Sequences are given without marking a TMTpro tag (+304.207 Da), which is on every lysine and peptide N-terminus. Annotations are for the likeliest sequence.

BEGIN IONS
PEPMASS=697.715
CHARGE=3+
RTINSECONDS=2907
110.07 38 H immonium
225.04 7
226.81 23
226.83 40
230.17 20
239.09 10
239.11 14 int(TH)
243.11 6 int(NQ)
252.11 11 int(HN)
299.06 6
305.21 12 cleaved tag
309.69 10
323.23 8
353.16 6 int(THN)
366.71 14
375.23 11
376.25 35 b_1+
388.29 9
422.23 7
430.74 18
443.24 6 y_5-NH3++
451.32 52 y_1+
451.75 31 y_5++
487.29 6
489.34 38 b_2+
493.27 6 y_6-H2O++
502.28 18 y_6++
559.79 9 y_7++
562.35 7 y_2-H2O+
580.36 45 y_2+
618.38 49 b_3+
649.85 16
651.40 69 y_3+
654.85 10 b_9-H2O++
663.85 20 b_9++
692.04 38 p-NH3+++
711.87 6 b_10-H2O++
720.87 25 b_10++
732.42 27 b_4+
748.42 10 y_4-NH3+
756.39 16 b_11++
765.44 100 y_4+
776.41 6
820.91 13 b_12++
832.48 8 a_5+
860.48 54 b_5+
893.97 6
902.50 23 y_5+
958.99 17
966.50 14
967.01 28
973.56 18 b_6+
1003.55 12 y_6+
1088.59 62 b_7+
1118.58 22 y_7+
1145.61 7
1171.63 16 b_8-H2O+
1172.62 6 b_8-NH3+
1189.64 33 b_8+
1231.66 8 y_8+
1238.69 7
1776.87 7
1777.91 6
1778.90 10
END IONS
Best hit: ALENQIDTHNAEK
Estimated confidence: 99%
Mods: only the fixed ones
Formula: C77[13C]14H149N21[15N]4O30
Calculated monoisotopic mass: 2090.1253 Da
Matched intensity: 76%
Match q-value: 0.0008
Taxon: Bdellovibrio bacteriovorus
Measured neutral mass: 2090.123 Da
Cleavage: one end was not made by the enzyme
Order not fixed by the main ion series: none

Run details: Digestion was done with trypsin. The instrument in this experiment was Orbitrap Fusion Lumos.